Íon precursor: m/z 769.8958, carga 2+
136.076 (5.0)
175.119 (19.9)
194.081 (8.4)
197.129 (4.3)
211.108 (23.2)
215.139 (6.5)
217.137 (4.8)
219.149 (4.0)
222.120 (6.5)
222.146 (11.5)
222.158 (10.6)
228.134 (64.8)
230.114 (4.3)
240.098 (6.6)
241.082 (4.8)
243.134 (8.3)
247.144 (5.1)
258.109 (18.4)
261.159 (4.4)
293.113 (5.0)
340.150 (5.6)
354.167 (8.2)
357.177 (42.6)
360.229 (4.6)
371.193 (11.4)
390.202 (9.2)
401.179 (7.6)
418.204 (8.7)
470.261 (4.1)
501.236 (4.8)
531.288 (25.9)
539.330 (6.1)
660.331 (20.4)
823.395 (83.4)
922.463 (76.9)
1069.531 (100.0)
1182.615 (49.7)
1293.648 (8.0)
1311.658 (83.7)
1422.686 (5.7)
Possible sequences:
#1 VQELFVYEINER, probability 99%
Mods: none | Chemical formula: C70H107N17O22 | Monoisotopic mass: 1537.7777 Da | Error: -0.4 ppm | Intensity explained: 91% | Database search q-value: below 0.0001
Peak assignments: [(136.08, "imm(Y)"), (175.12, "y1"), (211.11, "b2-NH3"), (215.14, "int EL-CO"), (219.15, "int FV-CO"), (228.13, "b2"), (230.11, "int QE-CO"), (240.10, "int QE-H2O"), (243.13, "int EL"), (247.14, "int FV"), (258.11, "int QE"), (261.16, "int LF"), (293.11, "int YE"), (340.15, "b3-NH3"), (357.18, "b3"), (360.23, "int LFV"), (371.19, "int QEL"), (390.20, "int ELF"), (401.18, "y3-NH3"), (418.20, "y3"), (470.26, "b4"), (531.29, "y4"), (660.33, "y5"), (823.40, "y6"), (922.46, "y7"), (1069.53, "y8"), (1182.62, "y9"), (1293.65, "y10-H2O"), (1311.66, "y10"), (1422.69, "y11-NH3")]

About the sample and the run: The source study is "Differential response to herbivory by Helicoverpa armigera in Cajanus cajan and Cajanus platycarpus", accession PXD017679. Species: Cajanus cajan. Conditions of this sample: material: leaf. Protease: trypsin. Source instrument: Q Exactive HF.